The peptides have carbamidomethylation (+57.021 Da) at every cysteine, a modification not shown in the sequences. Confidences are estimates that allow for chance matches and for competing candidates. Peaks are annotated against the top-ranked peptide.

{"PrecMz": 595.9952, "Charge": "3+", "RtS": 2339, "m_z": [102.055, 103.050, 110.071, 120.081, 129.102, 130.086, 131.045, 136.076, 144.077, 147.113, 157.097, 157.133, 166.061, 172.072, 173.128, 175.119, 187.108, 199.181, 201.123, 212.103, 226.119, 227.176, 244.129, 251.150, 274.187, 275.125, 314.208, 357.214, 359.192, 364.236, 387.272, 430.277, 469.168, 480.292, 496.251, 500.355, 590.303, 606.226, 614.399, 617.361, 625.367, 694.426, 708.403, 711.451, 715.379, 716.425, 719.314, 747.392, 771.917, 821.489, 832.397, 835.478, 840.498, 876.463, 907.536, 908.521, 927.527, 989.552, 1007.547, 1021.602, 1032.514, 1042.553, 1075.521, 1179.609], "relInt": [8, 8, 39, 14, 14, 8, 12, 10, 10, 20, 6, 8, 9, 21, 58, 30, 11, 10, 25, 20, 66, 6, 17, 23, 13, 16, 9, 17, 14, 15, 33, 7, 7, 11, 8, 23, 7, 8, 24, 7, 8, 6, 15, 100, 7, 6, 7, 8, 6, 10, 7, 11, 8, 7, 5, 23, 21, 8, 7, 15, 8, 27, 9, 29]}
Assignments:
- 102.055: immonium E
- 103.050: a1
- 110.071: immonium H
- 131.045: b1
- 175.119: y1
- 199.181: int. LI-CO
- 212.103: int. PN
- 226.119: b2-H2O
- 227.176: int. LI
- 244.129: b2
- 251.150: int. IH
- 274.187: y2
- 275.125: int. HH
- 357.214: b3
- 364.236: int. IIH
- 387.272: y3
- 469.168: int. HDSE
- 500.355: y4
- 614.399: y5
- 694.426: y6-NH3
- 711.451: y6
- 715.379: y12^2+
- 771.917: y13^2+
- 840.498: y7
- 927.527: y8
- 1042.553: y9
- 1075.521: b9
- 1179.609: y10
Best hit: (+43.01)-SLIIHHDSEPNLLVR (99%)
PTMs: carbamylation on the N-terminus | Elemental formula: C78H128N24O24 | Calculated mass: 1784.9533 Da | Matched intensity: 58% | Backbone bonds with an ion: 13 of 14 | Protein: AP-2 complex subunit alpha-2 (AP2A2, O94973) | Location: 314-328

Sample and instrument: The sample originates from Homo sapiens. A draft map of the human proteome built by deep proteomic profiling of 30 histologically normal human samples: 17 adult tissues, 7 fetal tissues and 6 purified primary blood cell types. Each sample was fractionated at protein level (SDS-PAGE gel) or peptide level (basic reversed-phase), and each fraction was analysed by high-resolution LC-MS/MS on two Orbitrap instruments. Sample conditions: clinical group: histologically normal; time: adult; material: CD4+ T cells; extract: basic reversed-phase peptide fractionation; method: basic reversed-phase fractionation, LTQ Orbitrap Velos; fraction: 24. Which fragmentation method? HCD.